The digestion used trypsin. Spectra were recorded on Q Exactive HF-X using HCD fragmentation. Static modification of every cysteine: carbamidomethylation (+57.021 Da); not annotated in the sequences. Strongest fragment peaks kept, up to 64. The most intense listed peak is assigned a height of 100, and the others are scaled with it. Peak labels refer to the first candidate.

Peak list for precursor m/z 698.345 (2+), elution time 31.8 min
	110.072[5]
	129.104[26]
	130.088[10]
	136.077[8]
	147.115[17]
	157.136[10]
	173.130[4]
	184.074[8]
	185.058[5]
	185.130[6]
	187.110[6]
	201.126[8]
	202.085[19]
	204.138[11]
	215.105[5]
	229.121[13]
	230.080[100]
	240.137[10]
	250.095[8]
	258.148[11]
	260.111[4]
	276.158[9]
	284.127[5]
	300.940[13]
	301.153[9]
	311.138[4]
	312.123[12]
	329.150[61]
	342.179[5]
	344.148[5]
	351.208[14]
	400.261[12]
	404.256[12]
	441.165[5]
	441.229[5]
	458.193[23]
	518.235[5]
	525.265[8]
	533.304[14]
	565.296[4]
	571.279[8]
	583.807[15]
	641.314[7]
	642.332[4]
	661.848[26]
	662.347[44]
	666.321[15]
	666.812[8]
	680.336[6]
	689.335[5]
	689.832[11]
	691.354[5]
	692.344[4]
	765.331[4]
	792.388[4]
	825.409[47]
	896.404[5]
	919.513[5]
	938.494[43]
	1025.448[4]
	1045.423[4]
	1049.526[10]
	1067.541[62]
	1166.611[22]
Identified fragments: 147.12 y1 +K | 276.16 y2 +E | 404.26 y3 +K | 533.30 y4 +E | 662.35 y5 +E | 825.41 y6 +Y | 938.49 y7 +L | 1067.54 y8 +E | 1166.61 y9 +V | 583.81 y9 2+ | 230.08 b2 +ND | 329.15 b3 +V | 458.19 b4 +E | 571.28 b5 +L | 129.10 y1-H2O | 130.09 y1-NH3 | 258.15 y2-H2O | 1049.53 y8-H2O | 525.27 y8-H2O 2+ | 311.14 b3-H2O | 312.12 b3-NH3 | 441.17 b4-NH3 | 202.09 a2 | 301.15 a3 | 689.34 precursor-H2O 2+ | 689.83 precursor-NH3 2+ | 187.11 internal DV-CO | 201.13 internal VE-CO | 215.11 internal DV | 229.12 internal VE | 344.15 internal DVE | 136.08 Y immonium
Hits:
1. NDVELYEEKEK, 99%
Formula: C60H94N14O24; Theoretical neutral mass: 1394.6565 Da; Intensity explained: 73%; Bond coverage: 9 of 10; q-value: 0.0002; Protein match: Chromosome partition protein Smc (smc, A0AAW9JV18); Taxon: Carnobacterium maltaromaticum; Order not shown by the fragments: N1-D2